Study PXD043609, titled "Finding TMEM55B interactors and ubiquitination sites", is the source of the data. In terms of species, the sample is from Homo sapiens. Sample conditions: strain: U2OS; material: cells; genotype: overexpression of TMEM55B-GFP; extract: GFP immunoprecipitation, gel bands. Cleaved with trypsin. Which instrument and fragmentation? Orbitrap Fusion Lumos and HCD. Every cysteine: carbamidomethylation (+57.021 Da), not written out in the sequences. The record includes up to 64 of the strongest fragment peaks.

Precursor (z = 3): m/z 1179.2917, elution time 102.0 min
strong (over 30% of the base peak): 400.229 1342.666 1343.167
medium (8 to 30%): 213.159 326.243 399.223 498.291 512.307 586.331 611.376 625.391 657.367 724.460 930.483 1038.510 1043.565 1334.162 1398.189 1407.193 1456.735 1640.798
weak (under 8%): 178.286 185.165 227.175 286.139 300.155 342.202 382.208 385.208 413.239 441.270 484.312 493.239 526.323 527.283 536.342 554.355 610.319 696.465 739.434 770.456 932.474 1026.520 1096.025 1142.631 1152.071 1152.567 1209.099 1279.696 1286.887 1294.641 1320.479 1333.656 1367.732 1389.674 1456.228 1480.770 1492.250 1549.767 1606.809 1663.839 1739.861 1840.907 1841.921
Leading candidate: VLIIDAVQPGNILDSFTVCNSHVLCIASVPGAR (prob. 0.90)
Mods: only the fixed ones; Elemental formula: C155H255N43O47S2; Calculated mass: 3534.8327 Da; Precursor error: +5.8 ppm; Matched intensity: 58%; Backbone bonds with an ion: 19 of 32; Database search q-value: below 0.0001; Source protein: C-Jun-amino-terminal kinase-interacting protein 4 (SPAG9, O60271); Position in protein: 770-802; Taxon: Homo sapiens
Ions assigned: 400.229 [y_4] | 586.331 [y_6] | 657.367 [y_7] | 770.456 [y_8] | 930.483 [y_9] | 1043.565 [y_10] | 1142.631 [y_11] | 1279.696 [y_12] | 1480.770 [y_14] | 1640.798 [y_15] | 1739.861 [y_16] | 1840.907 [y_17] | 1152.071 [y_21²⁺] | 1342.666 [y_25²⁺] | 1456.228 [y_27²⁺] | 213.159 [b_2] | 326.243 [b_3] | 554.355 [b_5] | 625.391 [b_6] | 724.460 [b_7] | 1333.656 [y_25-H2O²⁺] | 1334.162 [y_25-NH3²⁺] | 1398.189 [y_26-NH3²⁺] | 536.342 [b_5-H2O] | 185.165 [a_2] | 696.465 [a_7] | 227.175 [internal LI] | 286.139 [internal DAV] | 300.155 [internal IDA] | 342.202 [internal IID] | 382.208 [internal VQPG] | 399.223 [internal IDAV] | 413.239 [internal IIDA] | 610.319 [internal PGNILD] | 1152.567 [y_21²⁺+i] | 1456.735 [y_27²⁺+i] | 1841.921 [y_17+i]